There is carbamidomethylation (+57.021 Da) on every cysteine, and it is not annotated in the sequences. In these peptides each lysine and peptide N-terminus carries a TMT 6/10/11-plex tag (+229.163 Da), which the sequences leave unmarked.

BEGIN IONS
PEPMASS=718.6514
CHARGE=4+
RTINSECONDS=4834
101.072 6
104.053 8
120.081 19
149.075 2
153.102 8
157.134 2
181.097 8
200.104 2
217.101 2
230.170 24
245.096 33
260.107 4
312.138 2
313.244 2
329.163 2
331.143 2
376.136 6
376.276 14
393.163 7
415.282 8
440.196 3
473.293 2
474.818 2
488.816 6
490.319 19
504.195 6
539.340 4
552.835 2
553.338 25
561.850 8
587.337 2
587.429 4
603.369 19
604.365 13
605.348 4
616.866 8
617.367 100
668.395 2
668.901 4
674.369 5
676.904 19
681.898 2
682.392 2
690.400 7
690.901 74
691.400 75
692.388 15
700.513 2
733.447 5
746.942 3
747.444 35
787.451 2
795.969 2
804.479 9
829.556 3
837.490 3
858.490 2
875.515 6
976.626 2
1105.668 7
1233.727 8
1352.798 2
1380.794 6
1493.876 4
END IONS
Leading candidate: KIEFEQFLPM[Oxidation]MQAISNNK (0.60) / KIEFEQFLPMM[Oxidation]QAISNNK (0.40)
The peaks do not settle the modification site.
Protein match: Myosin light chain 1/3, skeletal muscle isoform (Myl1, P05977)
Marked peaks for the first candidate:
- imm(Q), 101.072
- imm(M), 104.053
- imm(F), 120.081
- QA internal, 200.104
- PM[Oxidation]-CO internal, 217.101
- tag ion, 230.170
- PM[Oxidation] internal, 245.096
- MQ internal, 260.107
- MQA internal, 331.143
- PM[Oxidation]M internal, 376.136
- y1+, 376.276
- b3++, 415.282
- y2-NH3+, 473.293
- b4++, 488.816
- y2+, 490.319
- PM[Oxidation]MQ internal, 504.195
- b5++, 553.338
- y3-NH3+, 587.337
- b1+, 587.429
- y3+, 604.365
- b6++, 617.367
- y4-NH3+, 674.369
- b7-H2O++, 681.898
- b7-NH3++, 682.392
- b7++, 690.901
- y4+, 691.400
- b2+, 700.513
- b8++, 747.444
- y5-NH3+, 787.451
- b9++, 795.969
- y5+, 804.479
- b3+, 829.556
- y6-NH3+, 858.490
- y6+, 875.515
- b4+, 976.626
- b5+, 1105.668
- b6+, 1233.727
- a7+, 1352.798
- b7+, 1380.794
- b8+, 1493.876

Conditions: Source organism: Mus musculus. Sample details: material: skeletal muscle. Enzyme used for proteolysis: trypsin. Instrument = Q Exactive HF.